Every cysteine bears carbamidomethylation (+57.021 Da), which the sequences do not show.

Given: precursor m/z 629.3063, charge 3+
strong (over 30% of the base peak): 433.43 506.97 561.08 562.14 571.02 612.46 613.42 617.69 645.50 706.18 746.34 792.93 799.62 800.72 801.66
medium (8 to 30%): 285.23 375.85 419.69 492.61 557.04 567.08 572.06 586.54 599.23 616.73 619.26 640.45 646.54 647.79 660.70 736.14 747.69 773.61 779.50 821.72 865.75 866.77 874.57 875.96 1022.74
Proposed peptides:
* HFQSLHDFQTPEMLR (99%)
Chemical formula: C84H124N24O24S | Bonds covered: 6 of 14 | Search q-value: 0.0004 | Protein: RNA editing associated helicase 2 (REH2, Q581T1) | Protein positions: 1734-1748 | Order not shown by the fragments: H1-F2, Q3-H6, P11-R15
Marked peaks:
  645.50 y5
  746.34 y6
  874.57 y7
  285.23 b2
  375.85 b6++
  433.43 b7++
  506.97 b8++
  571.02 b9++
  612.46 b10-H2O++
  646.54 y5 iso1

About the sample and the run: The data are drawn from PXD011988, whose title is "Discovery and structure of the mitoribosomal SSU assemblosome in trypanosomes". The origin of the sample is Trypanosoma brucei brucei TREU927. Affinity-purified small subunit assembly intermediate of the Trypanosoma brucei mitochondrial ribosome was analysed by LC-MS/MS to inventory mitoribosomal proteins and maturation factors. The inventory supported a cryo-EM structure. No comparison groups are designed. Sample details: strain: TREU927; material: affinity-purified mitoribosomal small subunit assembly intermediate. Proteolytic enzyme: trypsin. The experiment used LTQ Orbitrap Elite as its mass spectrometer. Fragments were measured at unit resolution, so match them within 0.5 m/z.